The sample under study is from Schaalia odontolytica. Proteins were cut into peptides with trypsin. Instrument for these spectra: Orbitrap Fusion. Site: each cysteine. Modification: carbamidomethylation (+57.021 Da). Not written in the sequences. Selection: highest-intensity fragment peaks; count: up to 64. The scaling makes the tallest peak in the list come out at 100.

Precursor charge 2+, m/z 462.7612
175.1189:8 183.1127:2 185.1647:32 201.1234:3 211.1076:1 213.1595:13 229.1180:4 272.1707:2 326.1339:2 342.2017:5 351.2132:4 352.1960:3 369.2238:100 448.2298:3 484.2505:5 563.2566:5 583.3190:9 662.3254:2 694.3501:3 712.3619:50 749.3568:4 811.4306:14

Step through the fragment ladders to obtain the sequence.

Precursor m/z 462.7612, charge 2+, neutral mass 923.508 Da.

y ions read from the C-terminal end; the starting point is water plus a proton (19.018):
y1 175.1189: +156.1011 = R
y2 272.1707: +97.0518 = P
y3 369.2238: +97.0531 = P
y4 484.2505: +115.0267 = D
y5 583.3190: +99.0685 = V
y6 712.3619: +129.0429 = E
y7 811.4306: +99.0687 = V
Step from the last y ion to MH+: 113.08 = L/I

b ions read from the N-terminal end; the starting point is a proton (1.007):
b2 213.1595: +212.1522 = a gap that could be L/I + V
b3 342.2017: +129.0422 = E

Record: peptide IVEVDPPR, matched; mass 923.508 Da, calculated. The mass differences alone cannot distinguish L from I.

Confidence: 99%
Ion assignments:
* 175.1189 = y1
* 185.1647 = a2
* 201.1234 = int(VE-CO)
* 211.1076 = int(VE-H2O)
* 213.1595 = b2
* 229.1180 = int(VE)
* 272.1707 = y2
* 342.2017 = b3
* 351.2132 = y3-H2O
* 352.1960 = y3-NH3
* 369.2238 = y3
* 484.2505 = y4
* 583.3190 = y5
* 694.3501 = y6-H2O
* 712.3619 = y6
* 811.4306 = y7